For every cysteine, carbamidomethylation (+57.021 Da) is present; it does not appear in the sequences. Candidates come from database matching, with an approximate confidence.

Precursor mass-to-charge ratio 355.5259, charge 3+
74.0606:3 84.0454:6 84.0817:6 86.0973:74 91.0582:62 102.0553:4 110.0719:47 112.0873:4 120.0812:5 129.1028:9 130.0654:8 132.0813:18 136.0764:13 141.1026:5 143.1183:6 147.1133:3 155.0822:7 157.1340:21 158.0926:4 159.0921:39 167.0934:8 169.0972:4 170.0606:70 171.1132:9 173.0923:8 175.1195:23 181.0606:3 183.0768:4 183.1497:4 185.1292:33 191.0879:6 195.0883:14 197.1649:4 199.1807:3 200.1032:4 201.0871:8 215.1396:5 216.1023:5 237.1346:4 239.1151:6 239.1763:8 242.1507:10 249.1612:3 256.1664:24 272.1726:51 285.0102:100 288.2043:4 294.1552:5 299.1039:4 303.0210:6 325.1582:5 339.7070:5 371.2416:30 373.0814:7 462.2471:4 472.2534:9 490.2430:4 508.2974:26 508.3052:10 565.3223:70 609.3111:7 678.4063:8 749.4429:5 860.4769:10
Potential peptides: {"WEAIGHVPR": "near certain, 99%"}
Modified residues: none
Precursor mass error: -0.4 ppm
Backbone bonds with an ion: 7 of 8
Protein match: DUF349 domain-containing protein (SRIMR7_34255, A0ABY3ZBG8)
Protein's organism: Streptomyces rimosus
Neutral mass: 1063.556 Da
Residues whose order the peaks leave open: W1-E2
Ions assigned: 84.0454 imm(E-H2O); 86.0973 imm(L/I); 102.0553 imm(E); 110.0719 imm(H); 112.0873 imm(R-NH3); 158.0926 y1-NH3; 159.0921 imm(W); 175.1195 y1; 242.1507 int(AIG); 272.1726 y2; 294.1552 int(GHV); 339.7070 y6^2; 371.2416 y3; 508.2974 y4; 565.3223 y5; 678.4063 y6; 749.4429 y7; 860.4769 y8-H2O

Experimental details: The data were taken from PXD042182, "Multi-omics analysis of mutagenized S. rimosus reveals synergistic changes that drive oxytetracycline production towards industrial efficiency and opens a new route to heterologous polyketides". Biological source: Streptomyces rimosus subsp. rimosus. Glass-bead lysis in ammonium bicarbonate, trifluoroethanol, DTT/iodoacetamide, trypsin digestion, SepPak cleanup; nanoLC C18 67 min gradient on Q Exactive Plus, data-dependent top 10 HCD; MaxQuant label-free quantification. Recorded for this sample: material: cells. Proteins were cut into peptides with trypsin. Charge deconvolution was applied to those fragments whose charge was readable.